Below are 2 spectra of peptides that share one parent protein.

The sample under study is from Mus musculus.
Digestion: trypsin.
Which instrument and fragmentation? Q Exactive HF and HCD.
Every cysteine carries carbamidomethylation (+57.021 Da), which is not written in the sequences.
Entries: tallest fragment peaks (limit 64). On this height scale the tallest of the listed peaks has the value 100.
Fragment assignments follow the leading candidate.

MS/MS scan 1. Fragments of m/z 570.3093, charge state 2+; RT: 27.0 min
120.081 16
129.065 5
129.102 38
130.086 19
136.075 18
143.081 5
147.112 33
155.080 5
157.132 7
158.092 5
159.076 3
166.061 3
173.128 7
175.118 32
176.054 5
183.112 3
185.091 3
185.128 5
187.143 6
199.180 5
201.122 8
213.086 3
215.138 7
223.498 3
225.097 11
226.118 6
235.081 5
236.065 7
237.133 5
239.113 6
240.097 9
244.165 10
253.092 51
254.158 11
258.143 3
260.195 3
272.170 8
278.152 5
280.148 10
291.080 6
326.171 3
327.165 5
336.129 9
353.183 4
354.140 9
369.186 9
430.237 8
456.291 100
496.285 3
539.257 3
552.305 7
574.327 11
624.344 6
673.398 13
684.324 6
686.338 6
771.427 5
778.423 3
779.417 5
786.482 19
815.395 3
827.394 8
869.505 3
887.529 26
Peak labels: 175.118 y1 +R, 574.327 y5, 673.398 y6 +V, 786.482 y7 +L, 887.529 y8 +T, 253.092 b2 +DH, 354.140 b3 +T, 158.092 y1-NH3, 869.505 y8-H2O, 235.081 b2-H2O, 336.129 b3-H2O, 225.097 a2
Proposed peptide: DHTLVQTVAR
Reliability: firm, 99%

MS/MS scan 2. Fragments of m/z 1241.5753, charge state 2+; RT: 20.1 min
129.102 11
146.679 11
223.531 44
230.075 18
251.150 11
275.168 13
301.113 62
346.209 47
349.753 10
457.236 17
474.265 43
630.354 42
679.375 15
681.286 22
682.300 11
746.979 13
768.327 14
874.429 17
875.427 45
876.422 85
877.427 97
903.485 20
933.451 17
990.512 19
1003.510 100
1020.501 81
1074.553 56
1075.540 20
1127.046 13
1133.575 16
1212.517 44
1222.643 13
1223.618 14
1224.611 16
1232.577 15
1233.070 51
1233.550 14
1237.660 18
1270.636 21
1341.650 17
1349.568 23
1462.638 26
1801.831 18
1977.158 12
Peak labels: 275.168 y2 +QK, 346.209 y3 +A, 474.265 y4 +Q, 630.354 y6 +GV, 933.451 y9 +SSE, 1020.501 y10 +S, 1133.575 y11 +I, 1270.636 y12 +H, 1341.650 y13 +A, 1801.831 y18, 1127.046 y23++, 230.075 b2 +ND, 301.113 b3 +A, 681.286 b7, 768.327 b8 +S, 1212.517 b13, 1349.568 b14 +H, 1462.638 b15 +I, 129.102 y1-H2O, 457.236 y4-NH3, 1232.577 p-H2O++, 1233.070 p-NH3++, 251.150 int(HI)
Proposed peptide: NDAVSGHSQSSAAHISSSEGVQAQK
Reliability: firm, 99%

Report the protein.
Ribosomal RNA processing protein 1 homolog B (Rrp1b, Q91YK2).

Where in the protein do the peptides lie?
DHTLVQTVAR (205-214), NDAVSGHSQSSAAHISSSEGVQAQK (479-503).

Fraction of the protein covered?
35 out of 724 residues (5%).